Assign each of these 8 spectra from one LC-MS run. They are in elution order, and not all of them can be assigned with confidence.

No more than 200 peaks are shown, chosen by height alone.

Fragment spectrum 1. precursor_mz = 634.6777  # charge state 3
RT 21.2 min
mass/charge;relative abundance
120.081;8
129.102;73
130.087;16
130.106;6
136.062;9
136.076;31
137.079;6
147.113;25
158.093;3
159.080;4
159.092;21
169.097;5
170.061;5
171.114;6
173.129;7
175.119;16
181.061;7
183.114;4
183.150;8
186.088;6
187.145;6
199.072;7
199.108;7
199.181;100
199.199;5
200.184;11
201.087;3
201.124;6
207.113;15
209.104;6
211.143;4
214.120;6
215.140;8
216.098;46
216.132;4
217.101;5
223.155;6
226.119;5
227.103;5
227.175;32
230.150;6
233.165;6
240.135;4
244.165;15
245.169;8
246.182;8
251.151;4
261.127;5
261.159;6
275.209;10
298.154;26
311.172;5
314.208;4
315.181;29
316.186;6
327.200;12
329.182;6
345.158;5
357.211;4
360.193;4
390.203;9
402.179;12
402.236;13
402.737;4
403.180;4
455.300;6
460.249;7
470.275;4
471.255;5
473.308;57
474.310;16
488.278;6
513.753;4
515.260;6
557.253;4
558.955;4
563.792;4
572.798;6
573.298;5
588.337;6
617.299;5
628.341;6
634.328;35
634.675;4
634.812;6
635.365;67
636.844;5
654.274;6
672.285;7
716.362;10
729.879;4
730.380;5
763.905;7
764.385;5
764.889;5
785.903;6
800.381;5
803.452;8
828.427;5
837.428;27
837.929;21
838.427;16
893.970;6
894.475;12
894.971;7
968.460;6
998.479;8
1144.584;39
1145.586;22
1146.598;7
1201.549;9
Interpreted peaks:
mz,ion
147.113,y1
275.209,y2
473.308,y4
588.337,y5
803.452,y7
402.236,y7^2+
1144.584,y10
572.798,y10^2+
636.844,y11^2+
729.879,y12^2+
837.428,y14^2+
893.970,y15^2+
227.175,b2
314.208,b3
628.341,b5
129.102,y1-H2O
130.087,y1-NH3
455.300,y4-H2O
515.260,y9-H2O^2+
563.792,y10-H2O^2+
828.427,y14-H2O^2+
199.181,a2
311.172,int(LSQ-H2O)
327.200,int(PTK)
329.182,int(LSQ)
402.179,int(SQW)
557.253,int(PEDSK)
672.285,int(PEDSKD)
159.092,W immonium
130.106,y1-H2O isotope
200.184,a2 isotope
402.737,y7^2+ isotope
403.180,int(SQW) isotope
474.310,y4 isotope
573.298,y10^2+ isotope
730.380,y12^2+ isotope
837.929,y14^2+ isotope
838.427,y14^2+ 2nd isotope
894.475,y15^2+ isotope
894.971,y15^2+ 2nd isotope
1145.586,y10 isotope
1146.598,y10 2nd isotope
Possible peptides:
- ILSQWKPEDSKDPTKK selected as M+2: secure, 99%

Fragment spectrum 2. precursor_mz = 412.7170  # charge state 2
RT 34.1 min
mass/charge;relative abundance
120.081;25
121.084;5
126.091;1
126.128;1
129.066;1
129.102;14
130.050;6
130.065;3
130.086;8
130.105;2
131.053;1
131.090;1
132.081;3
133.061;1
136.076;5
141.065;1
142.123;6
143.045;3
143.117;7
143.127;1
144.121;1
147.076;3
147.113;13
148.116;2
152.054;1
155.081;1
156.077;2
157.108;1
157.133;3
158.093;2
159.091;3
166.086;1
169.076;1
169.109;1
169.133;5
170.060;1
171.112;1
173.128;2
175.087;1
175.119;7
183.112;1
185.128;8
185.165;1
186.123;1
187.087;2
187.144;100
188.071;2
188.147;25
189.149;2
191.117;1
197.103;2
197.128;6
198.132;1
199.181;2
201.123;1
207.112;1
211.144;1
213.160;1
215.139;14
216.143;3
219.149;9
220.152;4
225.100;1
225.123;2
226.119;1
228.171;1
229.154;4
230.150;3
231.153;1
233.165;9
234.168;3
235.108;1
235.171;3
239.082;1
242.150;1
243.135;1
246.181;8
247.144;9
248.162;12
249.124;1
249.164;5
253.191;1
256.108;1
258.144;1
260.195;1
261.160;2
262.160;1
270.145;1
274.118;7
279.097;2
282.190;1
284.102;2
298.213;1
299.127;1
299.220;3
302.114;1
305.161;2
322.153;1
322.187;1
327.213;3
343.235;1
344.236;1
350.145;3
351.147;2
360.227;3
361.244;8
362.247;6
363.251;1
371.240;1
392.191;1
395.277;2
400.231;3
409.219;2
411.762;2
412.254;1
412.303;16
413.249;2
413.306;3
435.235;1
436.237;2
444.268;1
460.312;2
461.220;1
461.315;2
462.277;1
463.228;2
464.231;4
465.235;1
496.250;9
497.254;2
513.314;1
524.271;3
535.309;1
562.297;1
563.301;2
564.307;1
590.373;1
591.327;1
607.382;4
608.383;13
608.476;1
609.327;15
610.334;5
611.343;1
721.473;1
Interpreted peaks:
mz,ion
166.086,y1
322.187,y2
409.219,y3
496.250,y4
609.327,y5
305.161,y2-NH3
392.191,y3-NH3
591.327,y5-H2O
120.081,F immonium
121.084,F immonium isotope
497.254,y4 isotope
610.334,y5 isotope
Possible peptides:
- NTLSSRF: uncertain, 50%

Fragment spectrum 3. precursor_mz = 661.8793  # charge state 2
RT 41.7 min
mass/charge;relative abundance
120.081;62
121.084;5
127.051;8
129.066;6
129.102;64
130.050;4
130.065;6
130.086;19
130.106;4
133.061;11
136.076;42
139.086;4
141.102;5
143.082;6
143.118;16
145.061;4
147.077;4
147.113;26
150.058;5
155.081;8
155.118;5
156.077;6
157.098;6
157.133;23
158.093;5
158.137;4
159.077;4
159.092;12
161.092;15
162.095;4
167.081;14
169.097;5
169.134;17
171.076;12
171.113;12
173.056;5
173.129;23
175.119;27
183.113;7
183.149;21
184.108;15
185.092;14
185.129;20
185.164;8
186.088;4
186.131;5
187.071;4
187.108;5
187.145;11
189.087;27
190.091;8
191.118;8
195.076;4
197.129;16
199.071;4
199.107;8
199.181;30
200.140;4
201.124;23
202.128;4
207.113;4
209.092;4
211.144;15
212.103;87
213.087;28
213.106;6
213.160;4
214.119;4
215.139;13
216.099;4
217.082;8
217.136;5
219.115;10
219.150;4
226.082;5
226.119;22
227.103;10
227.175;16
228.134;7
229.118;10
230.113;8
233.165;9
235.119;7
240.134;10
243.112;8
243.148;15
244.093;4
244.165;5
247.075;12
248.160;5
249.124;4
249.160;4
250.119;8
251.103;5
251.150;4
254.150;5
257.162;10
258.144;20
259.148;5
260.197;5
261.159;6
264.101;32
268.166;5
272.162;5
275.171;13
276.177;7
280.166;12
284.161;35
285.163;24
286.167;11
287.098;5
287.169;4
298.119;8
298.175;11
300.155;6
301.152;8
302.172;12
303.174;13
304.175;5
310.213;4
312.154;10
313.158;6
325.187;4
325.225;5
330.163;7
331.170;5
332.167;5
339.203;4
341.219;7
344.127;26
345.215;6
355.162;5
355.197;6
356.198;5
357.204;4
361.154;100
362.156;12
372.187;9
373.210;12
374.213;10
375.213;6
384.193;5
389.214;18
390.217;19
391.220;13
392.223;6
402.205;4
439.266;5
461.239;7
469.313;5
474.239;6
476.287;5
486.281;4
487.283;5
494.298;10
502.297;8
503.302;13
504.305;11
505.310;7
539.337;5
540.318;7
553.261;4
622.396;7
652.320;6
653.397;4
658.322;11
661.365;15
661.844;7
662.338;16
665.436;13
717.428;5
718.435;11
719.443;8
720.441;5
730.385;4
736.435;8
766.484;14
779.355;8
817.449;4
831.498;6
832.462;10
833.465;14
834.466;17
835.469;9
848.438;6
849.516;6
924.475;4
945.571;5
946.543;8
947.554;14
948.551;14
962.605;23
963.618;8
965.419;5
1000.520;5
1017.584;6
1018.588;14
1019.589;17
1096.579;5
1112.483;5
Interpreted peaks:
mz,ion
150.058,y1
264.101,y2
361.154,y3
474.239,y4
658.322,y6
1096.579,y10
227.175,b2
341.219,b3
469.313,b4
665.436,b6
849.516,b8
962.605,b9
247.075,y2-NH3
344.127,y3-NH3
945.571,b9-NH3
199.181,a2
362.156,y3 isotope
Possible peptides:
- ILNKPVPSLPNM: secure, 99%

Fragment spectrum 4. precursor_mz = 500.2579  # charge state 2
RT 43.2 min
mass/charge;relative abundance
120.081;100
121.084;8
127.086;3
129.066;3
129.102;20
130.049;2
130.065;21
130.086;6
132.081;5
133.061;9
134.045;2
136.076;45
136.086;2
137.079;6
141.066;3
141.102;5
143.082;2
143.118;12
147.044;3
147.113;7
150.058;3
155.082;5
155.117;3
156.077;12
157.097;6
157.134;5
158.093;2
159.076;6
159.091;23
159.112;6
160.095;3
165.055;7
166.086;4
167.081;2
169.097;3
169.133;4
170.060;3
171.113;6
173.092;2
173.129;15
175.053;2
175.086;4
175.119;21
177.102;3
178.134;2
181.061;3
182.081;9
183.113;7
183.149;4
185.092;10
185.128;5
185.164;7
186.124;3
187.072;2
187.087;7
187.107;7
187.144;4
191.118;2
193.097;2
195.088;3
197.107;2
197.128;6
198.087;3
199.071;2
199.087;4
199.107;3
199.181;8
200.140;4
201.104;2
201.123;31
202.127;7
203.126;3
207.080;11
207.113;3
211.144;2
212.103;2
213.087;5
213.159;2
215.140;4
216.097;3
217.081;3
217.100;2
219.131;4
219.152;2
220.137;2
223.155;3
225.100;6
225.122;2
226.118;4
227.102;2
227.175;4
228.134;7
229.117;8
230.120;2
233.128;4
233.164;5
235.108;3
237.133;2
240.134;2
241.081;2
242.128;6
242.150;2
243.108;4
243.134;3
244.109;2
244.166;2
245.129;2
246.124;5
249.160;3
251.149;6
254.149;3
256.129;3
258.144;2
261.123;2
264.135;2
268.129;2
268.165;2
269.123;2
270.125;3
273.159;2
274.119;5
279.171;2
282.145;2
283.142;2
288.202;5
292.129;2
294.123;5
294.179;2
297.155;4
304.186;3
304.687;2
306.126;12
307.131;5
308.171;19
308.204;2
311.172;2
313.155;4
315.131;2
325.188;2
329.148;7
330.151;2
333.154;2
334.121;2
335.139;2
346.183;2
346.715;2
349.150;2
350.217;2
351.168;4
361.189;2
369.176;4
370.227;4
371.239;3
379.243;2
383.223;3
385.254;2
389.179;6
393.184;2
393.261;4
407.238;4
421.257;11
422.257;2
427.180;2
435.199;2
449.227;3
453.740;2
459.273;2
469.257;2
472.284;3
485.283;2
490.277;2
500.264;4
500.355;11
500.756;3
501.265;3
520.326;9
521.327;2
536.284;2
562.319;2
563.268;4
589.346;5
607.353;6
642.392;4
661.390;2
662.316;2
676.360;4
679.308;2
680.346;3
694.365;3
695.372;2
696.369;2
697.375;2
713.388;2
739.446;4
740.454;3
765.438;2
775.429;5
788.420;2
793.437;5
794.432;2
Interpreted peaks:
mz,ion
207.080,y2
171.113,b2
308.171,b3
421.257,b4
520.326,b5
607.353,b6
304.186,b6^2+
793.437,b7
589.346,b6-H2O
775.429,b7-H2O
453.740,b8-H2O^2+
143.118,a2
393.261,a4
765.438,a7
159.091,W immonium
160.095,W immonium isotope
304.687,b6^2+ isotope
422.257,b4 isotope
521.327,b5 isotope
Possible peptides:
- LGHLVSWMG: favoured, 70%

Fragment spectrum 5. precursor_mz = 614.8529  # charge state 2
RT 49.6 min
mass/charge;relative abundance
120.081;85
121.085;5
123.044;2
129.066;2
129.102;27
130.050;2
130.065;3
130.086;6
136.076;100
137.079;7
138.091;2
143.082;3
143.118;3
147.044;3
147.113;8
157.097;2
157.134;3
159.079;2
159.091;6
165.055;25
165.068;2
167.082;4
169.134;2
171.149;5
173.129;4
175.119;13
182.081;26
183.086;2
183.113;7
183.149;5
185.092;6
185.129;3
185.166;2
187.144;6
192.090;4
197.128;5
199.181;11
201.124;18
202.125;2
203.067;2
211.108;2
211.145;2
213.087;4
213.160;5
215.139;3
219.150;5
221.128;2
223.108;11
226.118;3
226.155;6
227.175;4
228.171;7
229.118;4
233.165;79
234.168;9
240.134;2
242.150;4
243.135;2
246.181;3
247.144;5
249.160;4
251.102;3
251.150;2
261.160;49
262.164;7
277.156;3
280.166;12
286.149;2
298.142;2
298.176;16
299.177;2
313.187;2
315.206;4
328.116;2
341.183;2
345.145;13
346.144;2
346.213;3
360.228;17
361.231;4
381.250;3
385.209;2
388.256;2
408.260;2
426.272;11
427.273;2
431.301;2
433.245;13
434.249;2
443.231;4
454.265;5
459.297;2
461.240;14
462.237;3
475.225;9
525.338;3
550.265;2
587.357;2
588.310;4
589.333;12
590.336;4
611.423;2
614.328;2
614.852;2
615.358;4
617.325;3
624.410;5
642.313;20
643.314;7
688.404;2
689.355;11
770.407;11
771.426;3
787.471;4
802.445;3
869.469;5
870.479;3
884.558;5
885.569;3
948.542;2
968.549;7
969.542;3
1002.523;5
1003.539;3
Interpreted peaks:
mz,ion
182.081,y1
345.145,y2
642.313,y5
770.407,y6
869.469,y7
968.549,y8
261.160,b2
360.228,b3
459.297,b4
884.558,b8
233.165,a2
431.301,a4
614.852,prec^2+
157.097,int(PS-CO)
167.082,int(PS-H2O)
173.129,int(SL-CO)
183.113,int(SL-H2O)
185.092,int(PS)
201.124,int(SL)
219.150,int(FV-CO)
226.155,int(KP)
228.171,int(VK)
247.144,int(FV)
249.160,int(LY-CO)
277.156,int(LY)
280.166,int(PSL-H2O)
298.176,int(PSL)
313.187,int(KPS)
346.213,int(FVV)
426.272,int(KPSL)
461.240,int(PSLY)
120.081,F immonium
136.076,Y immonium
121.085,F immonium isotope
137.079,Y immonium isotope
183.086,y1 isotope
202.125,int(SL) isotope
234.168,a2 isotope
262.164,b2 isotope
299.177,int(PSL) isotope
361.231,b3 isotope
427.273,int(KPSL) isotope
643.314,y5 isotope
870.479,y7 isotope
Possible peptides:
- LFVVKPSLYY: secure, 99%

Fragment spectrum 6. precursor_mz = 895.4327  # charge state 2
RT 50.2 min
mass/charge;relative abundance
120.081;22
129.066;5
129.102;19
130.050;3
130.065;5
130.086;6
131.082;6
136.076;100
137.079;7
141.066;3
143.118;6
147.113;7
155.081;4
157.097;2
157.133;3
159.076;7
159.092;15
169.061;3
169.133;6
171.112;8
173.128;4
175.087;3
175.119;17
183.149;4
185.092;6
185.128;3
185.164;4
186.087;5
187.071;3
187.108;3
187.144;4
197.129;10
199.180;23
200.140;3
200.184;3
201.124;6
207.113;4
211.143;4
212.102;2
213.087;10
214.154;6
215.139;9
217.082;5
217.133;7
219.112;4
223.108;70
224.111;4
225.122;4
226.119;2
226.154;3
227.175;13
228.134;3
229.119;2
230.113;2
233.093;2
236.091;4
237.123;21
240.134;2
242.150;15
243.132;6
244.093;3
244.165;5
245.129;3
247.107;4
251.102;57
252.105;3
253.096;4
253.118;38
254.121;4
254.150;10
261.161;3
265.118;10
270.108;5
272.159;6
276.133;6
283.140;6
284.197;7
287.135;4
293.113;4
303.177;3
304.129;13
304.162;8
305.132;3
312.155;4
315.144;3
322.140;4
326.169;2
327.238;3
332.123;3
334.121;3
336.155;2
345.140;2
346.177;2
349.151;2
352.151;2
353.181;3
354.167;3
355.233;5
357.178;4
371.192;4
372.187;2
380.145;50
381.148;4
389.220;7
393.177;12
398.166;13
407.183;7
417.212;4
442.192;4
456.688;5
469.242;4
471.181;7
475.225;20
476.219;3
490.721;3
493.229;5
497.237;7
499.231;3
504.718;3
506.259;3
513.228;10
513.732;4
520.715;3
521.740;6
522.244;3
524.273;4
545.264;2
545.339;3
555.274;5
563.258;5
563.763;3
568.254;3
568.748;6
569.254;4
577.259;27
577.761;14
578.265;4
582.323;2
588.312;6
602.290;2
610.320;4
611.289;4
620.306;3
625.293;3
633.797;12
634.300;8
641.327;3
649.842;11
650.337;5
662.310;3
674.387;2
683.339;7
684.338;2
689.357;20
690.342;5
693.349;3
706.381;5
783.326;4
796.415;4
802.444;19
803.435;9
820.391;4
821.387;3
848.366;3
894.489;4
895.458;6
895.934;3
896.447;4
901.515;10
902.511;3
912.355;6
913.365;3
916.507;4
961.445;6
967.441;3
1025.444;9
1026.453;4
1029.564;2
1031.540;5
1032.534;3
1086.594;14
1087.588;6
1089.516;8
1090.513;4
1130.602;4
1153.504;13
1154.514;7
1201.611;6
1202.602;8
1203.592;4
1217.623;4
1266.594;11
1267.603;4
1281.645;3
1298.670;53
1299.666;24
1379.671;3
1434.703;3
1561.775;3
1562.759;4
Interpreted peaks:
mz,ion
253.118,y2
354.167,y3
524.273,y5
334.121,b2
471.181,b3
783.326,b6
456.688,b7^2+
1025.444,b8
513.228,b8^2+
1153.504,b9
577.259,b9^2+
1266.594,b10
633.797,b10^2+
1379.671,b11
690.342,b11^2+
336.155,y3-H2O
393.177,y4-H2O
506.259,y5-H2O
407.183,b3-CH4SO
848.366,b7-CH4SO
961.445,b8-CH4SO
504.718,b8-NH3^2+
1089.516,b9-CH4SO
568.254,b9-H2O^2+
568.748,b9-NH3^2+
1202.602,b10-CH4SO
625.293,b10-NH3^2+
254.150,int(IGT-H2O)
272.159,int(IGT)
284.197,int(IIG)
304.129,int(GTY-H2O)
322.140,int(GTY)
345.140,int(SQE)
353.181,int(QEL-H2O)
355.233,int(LQI)
371.192,int(QEL)
442.192,int(PSQE)
555.274,int(PSQEL)
683.339,int(PSQELQ)
136.076,Y immonium
159.092,W immonium
137.079,Y immonium isotope
254.121,y2 isotope
305.132,int(GTY-H2O) isotope
513.732,b8^2+ isotope
569.254,b9-NH3^2+ isotope
577.761,b9^2+ isotope
578.265,b9^2+ 2nd isotope
634.300,b10^2+ isotope
684.338,int(PSQELQ) isotope
1026.453,b8 isotope
1090.513,b9-CH4SO isotope
1154.514,b9 isotope
1267.603,b10 isotope
Possible peptides:
- WM(ox)HPSQELQIIGTYA: secure, 98%

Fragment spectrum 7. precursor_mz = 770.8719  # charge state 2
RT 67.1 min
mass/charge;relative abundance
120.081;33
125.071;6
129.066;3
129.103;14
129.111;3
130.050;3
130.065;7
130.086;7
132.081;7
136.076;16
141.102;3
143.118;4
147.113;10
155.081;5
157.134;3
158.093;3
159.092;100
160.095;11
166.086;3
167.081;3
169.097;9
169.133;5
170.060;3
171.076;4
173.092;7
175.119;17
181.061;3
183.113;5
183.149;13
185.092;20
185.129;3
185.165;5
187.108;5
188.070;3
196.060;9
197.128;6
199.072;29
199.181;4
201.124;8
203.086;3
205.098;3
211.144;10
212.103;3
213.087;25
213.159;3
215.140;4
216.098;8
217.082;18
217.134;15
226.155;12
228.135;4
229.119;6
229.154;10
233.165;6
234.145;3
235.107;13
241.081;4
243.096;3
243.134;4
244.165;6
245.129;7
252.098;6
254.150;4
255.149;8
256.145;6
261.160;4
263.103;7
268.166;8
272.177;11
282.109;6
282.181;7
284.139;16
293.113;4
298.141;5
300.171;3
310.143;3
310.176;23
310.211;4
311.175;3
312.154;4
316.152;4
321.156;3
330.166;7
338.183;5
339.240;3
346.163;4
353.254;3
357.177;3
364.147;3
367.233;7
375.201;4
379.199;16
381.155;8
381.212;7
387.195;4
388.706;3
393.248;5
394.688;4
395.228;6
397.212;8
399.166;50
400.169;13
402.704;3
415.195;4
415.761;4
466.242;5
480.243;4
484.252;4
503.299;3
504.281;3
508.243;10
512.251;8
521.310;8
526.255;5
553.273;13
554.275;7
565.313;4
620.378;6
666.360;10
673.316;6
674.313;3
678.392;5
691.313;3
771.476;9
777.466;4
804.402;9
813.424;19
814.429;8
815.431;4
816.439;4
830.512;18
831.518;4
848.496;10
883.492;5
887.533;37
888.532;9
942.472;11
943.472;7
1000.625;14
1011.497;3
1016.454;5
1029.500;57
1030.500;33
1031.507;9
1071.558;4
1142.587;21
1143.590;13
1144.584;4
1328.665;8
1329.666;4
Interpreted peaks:
mz,ion
175.119,y1
338.183,y2
466.242,y3
553.273,y4
666.360,y5
813.424,y6
942.472,y7
1029.500,y8
1142.587,y9
1328.665,y10
213.087,b2
399.166,b3
512.251,b4
158.093,y1-NH3
321.156,y2-NH3
1011.497,y8-H2O
381.155,b3-H2O
185.092,a2
312.154,int(LSE-H2O)
330.166,int(LSE)
120.081,F immonium
136.076,Y immonium
159.092,W immonium
160.095,W immonium isotope
400.169,b3 isotope
554.275,y4 isotope
814.429,y6 isotope
815.431,y6 2nd isotope
816.439,y6 3rd isotope
943.472,y7 isotope
1030.500,y8 isotope
1031.507,y8 2nd isotope
1143.590,y9 isotope
1144.584,y9 2nd isotope
1329.666,y10 isotope
Possible peptides:
- DPWLSEFLSQYR: secure, 99%

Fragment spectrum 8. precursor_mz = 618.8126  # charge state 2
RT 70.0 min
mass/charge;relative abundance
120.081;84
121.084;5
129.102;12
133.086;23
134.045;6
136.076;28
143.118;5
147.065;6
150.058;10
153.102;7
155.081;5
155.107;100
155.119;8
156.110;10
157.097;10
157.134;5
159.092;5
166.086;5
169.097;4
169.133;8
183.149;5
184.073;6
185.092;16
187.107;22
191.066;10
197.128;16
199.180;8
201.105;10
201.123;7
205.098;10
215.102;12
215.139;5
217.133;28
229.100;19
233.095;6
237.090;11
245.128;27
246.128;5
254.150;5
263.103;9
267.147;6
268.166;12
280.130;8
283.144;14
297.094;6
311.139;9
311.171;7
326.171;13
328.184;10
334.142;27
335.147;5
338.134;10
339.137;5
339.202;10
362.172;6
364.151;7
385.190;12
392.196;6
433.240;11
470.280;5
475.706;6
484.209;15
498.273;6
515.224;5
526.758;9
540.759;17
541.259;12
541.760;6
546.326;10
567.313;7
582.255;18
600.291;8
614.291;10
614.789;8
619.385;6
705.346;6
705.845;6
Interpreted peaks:
mz,ion
150.058,y1
237.090,y2
334.142,y3
215.102,b2
328.184,b3
187.107,a2
362.172,int(DFV)
364.151,int(TDF)
120.081,F immonium
121.084,F immonium isotope
335.147,y3 isotope
Possible peptides:
- DVLLTDFVPSM: uncertain, 40%

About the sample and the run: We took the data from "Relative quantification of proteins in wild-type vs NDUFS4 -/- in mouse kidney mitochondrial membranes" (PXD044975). Sample: Mus musculus. The sample: material: kidney mitochondrial membranes; genotype: wild type; health: healthy; time: age 4-5 weeks. Proteins were cut into peptides with trypsin. MS instrument: Q Exactive HF | fragmentation: HCD.